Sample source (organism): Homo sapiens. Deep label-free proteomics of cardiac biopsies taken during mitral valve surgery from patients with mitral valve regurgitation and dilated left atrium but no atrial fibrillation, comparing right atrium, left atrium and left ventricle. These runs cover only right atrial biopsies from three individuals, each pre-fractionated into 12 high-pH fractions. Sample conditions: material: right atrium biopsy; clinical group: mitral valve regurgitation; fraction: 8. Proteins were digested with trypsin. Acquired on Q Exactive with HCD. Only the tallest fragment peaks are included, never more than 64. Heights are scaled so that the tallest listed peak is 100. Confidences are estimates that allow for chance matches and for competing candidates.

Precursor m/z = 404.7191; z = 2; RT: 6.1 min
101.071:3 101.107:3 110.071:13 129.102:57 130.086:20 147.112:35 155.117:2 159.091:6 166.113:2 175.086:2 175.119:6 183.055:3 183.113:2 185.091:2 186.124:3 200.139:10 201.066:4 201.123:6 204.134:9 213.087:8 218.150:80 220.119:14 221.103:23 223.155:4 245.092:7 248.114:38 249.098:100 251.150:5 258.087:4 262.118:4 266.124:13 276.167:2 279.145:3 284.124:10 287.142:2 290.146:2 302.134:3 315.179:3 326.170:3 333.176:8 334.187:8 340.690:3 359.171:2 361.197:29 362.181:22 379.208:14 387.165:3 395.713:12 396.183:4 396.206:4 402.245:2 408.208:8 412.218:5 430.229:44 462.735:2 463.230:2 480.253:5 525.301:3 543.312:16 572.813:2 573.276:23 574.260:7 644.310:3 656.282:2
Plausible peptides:
#1 QHIPDAK (confidence 99%)
Mods: none
Formula: C35H57N11O11
Monoisotopic mass: 807.4239 Da
Precursor error: -0.3 ppm
Intensity explained: 81%
Bonds covered: 6 of 6
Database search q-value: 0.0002
Neutral mass: 807.424 Da
Order not shown by the fragments: none
What each peak is: 101.07 -> a(1); 101.11 -> Imm-K; 110.07 -> Imm-H; 129.10 -> y(1)-H2O; 130.09 -> y(1)-NH3; 147.11 -> y(1); 185.09 -> int. PD-CO; 200.14 -> y(2)-H2O; 201.12 -> y(2)-NH3; 213.09 -> int. PD; 218.15 -> y(2); 223.16 -> int. HI-CO; 248.11 -> b(2)-H2O; 249.10 -> b(2)-NH3; 251.15 -> int. HI; 266.12 -> b(2); 284.12 -> int. PDA; 287.14 -> b(5)-H2O²⁺; 326.17 -> int. IPD; 333.18 -> y(3); 340.69 -> y(6)²⁺; 361.20 -> b(3)-H2O; 362.18 -> b(3)-NH3; 379.21 -> b(3); 395.71 -> precursor-H2O²⁺; 396.21 -> precursor-NH3²⁺; 412.22 -> y(4)-H2O; 430.23 -> y(4); 463.23 -> int. HIPD; 525.30 -> y(5)-H2O; 543.31 -> y(5); 573.28 -> b(5)-H2O; 574.26 -> b(5)-NH3; 644.31 -> b(6)-H2O